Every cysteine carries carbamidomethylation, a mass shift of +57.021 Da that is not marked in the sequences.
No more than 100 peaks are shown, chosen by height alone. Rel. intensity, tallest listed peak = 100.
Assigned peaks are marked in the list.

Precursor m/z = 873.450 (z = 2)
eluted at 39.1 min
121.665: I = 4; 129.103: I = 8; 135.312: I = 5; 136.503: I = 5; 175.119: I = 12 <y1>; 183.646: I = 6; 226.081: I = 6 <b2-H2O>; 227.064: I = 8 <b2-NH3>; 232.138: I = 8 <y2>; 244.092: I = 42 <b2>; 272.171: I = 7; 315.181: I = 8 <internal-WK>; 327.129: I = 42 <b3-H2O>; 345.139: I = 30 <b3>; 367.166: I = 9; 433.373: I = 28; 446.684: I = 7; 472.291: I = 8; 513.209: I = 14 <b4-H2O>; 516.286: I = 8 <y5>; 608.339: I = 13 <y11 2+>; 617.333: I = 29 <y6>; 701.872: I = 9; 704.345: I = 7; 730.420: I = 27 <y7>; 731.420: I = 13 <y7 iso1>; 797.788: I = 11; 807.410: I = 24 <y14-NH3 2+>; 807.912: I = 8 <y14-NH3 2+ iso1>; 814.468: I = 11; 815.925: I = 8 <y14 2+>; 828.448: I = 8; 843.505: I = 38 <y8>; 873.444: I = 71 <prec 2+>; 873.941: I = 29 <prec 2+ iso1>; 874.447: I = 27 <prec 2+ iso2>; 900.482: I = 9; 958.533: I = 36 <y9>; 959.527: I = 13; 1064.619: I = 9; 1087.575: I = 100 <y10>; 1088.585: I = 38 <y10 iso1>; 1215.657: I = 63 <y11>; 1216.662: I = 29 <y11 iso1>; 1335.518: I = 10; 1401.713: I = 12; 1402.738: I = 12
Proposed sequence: DQTWKEDIITNGLGR, probability 90%
Modifications: none | Molecular formula: C75H120N22O26 | Theoretical neutral mass: 1744.8744 Da | Backbone bonds with an ion: 12 of 14 | Protein: Low-density lipoprotein receptor-related protein 1B (LRP1B, Q9NZR2) | Location: 1940-1954 | Species: Homo sapiens | Observed mass: 1744.885 Da

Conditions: The biological source of the sample is Homo sapiens. Digestion of the proteins employed trypsin. Fragmentation used: HCD.